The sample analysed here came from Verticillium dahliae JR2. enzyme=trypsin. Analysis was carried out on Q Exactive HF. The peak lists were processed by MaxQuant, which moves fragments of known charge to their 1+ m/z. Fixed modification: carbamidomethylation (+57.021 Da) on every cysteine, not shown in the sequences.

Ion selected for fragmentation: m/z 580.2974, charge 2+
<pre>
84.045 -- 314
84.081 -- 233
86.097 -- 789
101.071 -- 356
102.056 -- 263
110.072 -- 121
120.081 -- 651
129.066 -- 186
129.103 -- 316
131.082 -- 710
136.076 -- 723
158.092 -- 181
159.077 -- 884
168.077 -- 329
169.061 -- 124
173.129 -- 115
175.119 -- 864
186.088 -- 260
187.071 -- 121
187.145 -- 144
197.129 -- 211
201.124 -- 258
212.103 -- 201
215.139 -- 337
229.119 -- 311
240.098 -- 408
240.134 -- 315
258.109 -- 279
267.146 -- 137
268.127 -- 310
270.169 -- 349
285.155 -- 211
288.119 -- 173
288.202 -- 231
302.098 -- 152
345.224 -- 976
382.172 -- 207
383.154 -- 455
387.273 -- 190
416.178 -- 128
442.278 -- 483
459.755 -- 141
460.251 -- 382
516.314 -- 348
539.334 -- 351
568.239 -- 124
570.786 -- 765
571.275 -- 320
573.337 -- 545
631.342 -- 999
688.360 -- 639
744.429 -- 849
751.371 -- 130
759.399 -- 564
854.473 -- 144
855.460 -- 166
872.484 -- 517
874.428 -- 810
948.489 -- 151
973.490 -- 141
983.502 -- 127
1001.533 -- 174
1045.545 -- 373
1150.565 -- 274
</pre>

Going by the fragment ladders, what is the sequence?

Since the precursor at m/z 580.2974 has charge 2+, its neutral mass is 1158.580 Da.

Take water plus a proton (19.018) as the start and read the y series from the C-terminus:
y1 175.119: +156.101 = R
y2 288.202: +113.083 = L/I
y3 387.273: +99.071 = V
y4 516.314: +129.041 = E
y5 631.342: +115.028 = D
y6 744.429: +113.087 = L/I
y7 872.484: +128.055 = Q
y8 1001.533: +129.049 = E
Between the last y ion and the whole peptide (MH+): 158.05 = possibly A + S, or G + T (order not shown)

b series, N-terminal end first, starting from the mass of a proton (1.007):
b2 159.077: +158.070 = possibly A + S, or G + T (order not shown)
b3 288.119: +129.042 = E
b4 416.178: +128.059 = Q

Combined: <158.070>EQLDEVLR. These steps give only the mass of each gap. L stands for leucine or isoleucine, which have the same mass.

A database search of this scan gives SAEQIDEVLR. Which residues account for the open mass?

SA weighs 158.069, for the gap of 158.070.
Its calculated mass is 1158.588 Da, and the precursor gives 1158.580.

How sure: good, 90%
Fragment ions:
  175.119 y1
  288.202 y2
  387.273 y3
  516.314 y4
  631.342 y5
  744.429 y6
  872.484 y7
  1001.533 y8
  159.077 b2
  288.119 b3
  416.178 b4
  158.092 y1-NH3
  854.473 y7-H2O
  855.460 y7-NH3
  131.082 a2
  84.045 imm E-H2O
  86.097 imm L/I
  101.071 imm Q
  102.056 imm E